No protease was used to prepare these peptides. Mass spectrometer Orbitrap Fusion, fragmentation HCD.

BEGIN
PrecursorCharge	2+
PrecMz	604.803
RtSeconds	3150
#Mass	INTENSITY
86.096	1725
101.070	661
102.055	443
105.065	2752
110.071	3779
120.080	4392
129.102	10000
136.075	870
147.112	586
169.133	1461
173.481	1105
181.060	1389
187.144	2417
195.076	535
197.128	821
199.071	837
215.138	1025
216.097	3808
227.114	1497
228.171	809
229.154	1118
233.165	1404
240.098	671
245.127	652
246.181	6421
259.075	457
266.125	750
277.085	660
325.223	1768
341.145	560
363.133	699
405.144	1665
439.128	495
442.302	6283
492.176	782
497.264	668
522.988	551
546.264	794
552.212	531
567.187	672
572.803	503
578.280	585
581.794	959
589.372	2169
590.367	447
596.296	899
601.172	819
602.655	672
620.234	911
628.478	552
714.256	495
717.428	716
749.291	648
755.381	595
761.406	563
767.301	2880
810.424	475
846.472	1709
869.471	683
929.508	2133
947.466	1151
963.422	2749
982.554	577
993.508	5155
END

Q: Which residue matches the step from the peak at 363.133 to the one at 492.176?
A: Gap: 129.043 | Match: glutamate (E) | Residue mass: 129.043

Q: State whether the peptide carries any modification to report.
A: Yes, specifically oxidation on M3.

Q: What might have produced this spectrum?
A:
#1 SQM(ox)EQFPVKV 99%

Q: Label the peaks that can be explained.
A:
246.18,y2
442.30,y4
993.51,y8
120.08,imm. F
216.10,b2
767.30,b6
963.42,b8
589.37,y5
929.51,y8-CH4SO
325.22,int(PVK)
846.47,y7
405.14,int(QM(ox)E)
169.13,int(PV-CO)
229.15,y2-NH3
620.23,b5
199.07,b2-NH3
197.13,int(PV)
228.17,y2-H2O
546.26,b9++
492.18,b4
717.43,y6
363.13,b3
101.07,imm. Q
277.09,int(M(ox)E)
245.13,int(FP)
749.29,b6-H2O
552.21,int(M(ox)EQF)
572.80,precursor-CH4SO++
259.08,int(M(ox)E-H2O)
102.06,imm. E

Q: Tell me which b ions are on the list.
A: b2, b3, b4, b5, b6, b8 and b9.

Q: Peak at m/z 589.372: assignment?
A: m/z 589.372: y5, the last 5 residues (FPVKV), charge 1+.

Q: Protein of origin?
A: E3 ubiquitin-protein ligase TRIP12 (TRIP12, Q14669), residues 1227 to 1236.

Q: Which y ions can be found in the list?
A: y2, y4, y5, y6, y7 and y8.